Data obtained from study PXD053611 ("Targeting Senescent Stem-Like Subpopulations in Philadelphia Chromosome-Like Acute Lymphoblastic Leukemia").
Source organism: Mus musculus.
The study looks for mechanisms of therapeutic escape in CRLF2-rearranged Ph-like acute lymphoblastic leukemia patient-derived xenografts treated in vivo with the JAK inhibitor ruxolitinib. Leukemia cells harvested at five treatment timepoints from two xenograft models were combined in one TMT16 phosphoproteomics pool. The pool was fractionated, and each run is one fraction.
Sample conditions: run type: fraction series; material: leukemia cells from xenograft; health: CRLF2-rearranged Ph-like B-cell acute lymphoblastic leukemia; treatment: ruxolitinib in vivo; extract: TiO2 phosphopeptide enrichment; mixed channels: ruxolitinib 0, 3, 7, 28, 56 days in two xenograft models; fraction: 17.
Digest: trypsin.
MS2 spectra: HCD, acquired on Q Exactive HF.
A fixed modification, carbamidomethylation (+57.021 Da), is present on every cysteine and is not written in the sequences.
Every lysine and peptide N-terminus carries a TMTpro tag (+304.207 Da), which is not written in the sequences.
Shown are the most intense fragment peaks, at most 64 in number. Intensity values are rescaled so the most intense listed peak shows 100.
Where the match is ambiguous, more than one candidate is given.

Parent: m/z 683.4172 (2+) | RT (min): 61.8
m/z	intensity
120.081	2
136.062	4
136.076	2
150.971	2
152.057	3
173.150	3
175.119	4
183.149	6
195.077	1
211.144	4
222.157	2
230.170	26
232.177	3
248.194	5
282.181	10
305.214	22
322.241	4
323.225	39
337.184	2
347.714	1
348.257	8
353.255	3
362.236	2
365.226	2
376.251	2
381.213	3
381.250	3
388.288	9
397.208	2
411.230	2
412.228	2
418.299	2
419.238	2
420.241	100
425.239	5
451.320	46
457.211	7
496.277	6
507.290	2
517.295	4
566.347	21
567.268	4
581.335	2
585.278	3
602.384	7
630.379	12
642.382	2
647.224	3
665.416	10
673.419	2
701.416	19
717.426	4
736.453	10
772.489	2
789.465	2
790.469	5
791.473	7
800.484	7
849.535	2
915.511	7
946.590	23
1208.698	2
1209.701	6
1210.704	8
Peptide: DPLAVDK (very strong)
Modified residues: only the fixed ones | Elemental formula: C49[13C]14H106N10[15N]4O18 | Precursor mass error: +2.8 ppm | Intensity explained: 62% | Bond coverage: 6 of 6 | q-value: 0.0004 | Protein match: Protein S100-A10 (S100a10, P08207) | Protein's organism: Mus musculus
Fragment assignments: b1 = 420.24, y1 = 451.32, y6 = 946.59, cleaved tag = 305.21, y2 = 566.35, b4 = 701.42, b3 = 630.38, y4 = 736.45, y3 = 665.42, PLA internal = 282.18, a3 = 602.38, b5 = 800.48, b6 = 915.51, PLAVD internal = 496.28, PL-CO internal = 183.15, b2 = 517.30, PL internal = 211.14, PLAV internal = 381.25, y5 = 849.54, a5 = 772.49, a4 = 673.42